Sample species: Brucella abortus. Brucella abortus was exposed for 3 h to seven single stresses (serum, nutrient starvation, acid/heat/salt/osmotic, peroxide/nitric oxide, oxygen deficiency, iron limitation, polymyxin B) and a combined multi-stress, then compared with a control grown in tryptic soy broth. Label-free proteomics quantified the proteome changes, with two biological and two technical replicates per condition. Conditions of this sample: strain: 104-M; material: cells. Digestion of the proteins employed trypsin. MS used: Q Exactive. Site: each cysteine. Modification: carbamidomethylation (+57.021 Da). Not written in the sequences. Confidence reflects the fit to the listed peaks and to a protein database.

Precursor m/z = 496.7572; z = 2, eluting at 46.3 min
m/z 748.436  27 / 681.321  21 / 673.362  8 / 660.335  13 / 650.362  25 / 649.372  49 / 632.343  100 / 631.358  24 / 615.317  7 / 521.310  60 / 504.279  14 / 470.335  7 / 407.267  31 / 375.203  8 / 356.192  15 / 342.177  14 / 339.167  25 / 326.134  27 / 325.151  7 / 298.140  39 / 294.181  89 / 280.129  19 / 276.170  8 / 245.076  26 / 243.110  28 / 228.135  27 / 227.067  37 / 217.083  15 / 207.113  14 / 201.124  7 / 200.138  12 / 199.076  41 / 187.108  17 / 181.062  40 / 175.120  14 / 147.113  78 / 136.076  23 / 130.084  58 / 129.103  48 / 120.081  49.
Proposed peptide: EDVQNLFK
Estimated confidence: almost certain, 99%
Alternative assignments: -
PTMs: none
Molecular formula: C44H69N11O15
Monoisotopic mass: 991.4975 Da
Precursor error: +2.4 ppm
Share of listed intensity explained: 72%
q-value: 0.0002
Protein's organism: Brucella abortus
Order not shown by the fragments: E1-D2
Fragment matches:
120.08,F immonium
129.10,y1-H2O
130.08,y1-NH3
147.11,y1
200.14,internal VQ-CO
217.08,a2
227.07,b2-H2O
228.14,internal VQ
243.11,internal QN
245.08,b2
276.17,y2-H2O
294.18,y2
326.13,b3-H2O
342.18,internal VQN
356.19,internal QNL
375.20,internal NLF
407.27,y3
504.28,y4-NH3
521.31,y4
632.34,y5-NH3
649.37,y5
681.32,b6-H2O
748.44,y6